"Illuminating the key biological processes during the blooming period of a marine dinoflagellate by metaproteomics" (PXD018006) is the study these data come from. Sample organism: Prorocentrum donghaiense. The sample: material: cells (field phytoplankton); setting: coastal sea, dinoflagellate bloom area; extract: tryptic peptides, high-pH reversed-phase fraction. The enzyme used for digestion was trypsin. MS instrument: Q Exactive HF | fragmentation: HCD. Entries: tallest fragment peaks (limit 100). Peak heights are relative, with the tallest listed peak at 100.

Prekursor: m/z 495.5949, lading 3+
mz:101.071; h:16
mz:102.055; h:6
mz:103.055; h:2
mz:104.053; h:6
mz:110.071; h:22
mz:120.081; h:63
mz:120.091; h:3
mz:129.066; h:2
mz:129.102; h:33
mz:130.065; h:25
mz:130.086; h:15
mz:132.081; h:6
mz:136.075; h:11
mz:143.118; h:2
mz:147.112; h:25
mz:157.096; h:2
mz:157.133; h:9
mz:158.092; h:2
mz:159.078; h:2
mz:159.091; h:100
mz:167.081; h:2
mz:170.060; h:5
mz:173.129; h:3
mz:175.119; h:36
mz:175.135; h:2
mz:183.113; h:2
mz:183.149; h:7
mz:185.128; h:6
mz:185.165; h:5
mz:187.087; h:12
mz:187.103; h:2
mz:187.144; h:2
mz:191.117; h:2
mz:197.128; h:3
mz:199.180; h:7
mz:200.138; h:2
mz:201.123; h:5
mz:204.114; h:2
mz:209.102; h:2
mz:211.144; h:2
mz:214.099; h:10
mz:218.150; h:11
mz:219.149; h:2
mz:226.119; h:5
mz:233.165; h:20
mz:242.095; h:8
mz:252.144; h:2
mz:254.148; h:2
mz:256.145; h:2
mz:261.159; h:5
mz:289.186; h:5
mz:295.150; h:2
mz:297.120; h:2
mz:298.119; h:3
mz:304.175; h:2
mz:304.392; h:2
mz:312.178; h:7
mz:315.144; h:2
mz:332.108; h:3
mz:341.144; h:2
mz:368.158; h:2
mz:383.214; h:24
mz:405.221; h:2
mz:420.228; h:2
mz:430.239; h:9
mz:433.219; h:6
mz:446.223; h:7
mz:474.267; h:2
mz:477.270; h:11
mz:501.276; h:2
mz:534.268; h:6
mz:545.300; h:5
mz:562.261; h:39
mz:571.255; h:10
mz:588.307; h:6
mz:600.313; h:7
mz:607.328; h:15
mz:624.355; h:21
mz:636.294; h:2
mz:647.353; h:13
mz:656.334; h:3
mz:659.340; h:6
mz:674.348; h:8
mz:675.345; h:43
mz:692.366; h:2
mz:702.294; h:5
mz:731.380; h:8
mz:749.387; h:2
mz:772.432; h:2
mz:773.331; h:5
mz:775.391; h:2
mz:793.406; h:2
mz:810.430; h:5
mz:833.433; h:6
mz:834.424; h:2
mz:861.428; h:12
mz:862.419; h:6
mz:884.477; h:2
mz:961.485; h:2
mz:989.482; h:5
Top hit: RFEELWQLAHR
Posterior probability: 99%
Molecular formula: C68H101N21O17
Mass error: -3.7 ppm
Intensity explained: 54%
Cleavages seen: 9 of 10
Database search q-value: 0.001
Observed mass: 1483.763 Da
Order taken from the database: R1-F2
Matched peaks: 101.071 immonium Q | 102.055 immonium E | 110.071 immonium H | 120.081 immonium F | 157.133 internal LA-CO | 158.092 y1-NH3 | 159.091 immonium W | 175.119 y1 | 185.128 internal LA | 209.102 internal AH | 295.150 y2-NH3 | 304.175 b2 | 312.178 y2 | 315.144 internal WQ | 383.214 y3 | 405.221 a3 | 433.219 b3 | 534.268 a4 | 562.261 b4 | 607.328 y5-NH3 | 624.355 y5 | 647.353 a5 | 675.345 b5 | 793.406 y6-NH3 | 810.430 y6 | 833.433 a6 | 861.428 b6 | 961.485 a7 | 989.482 b7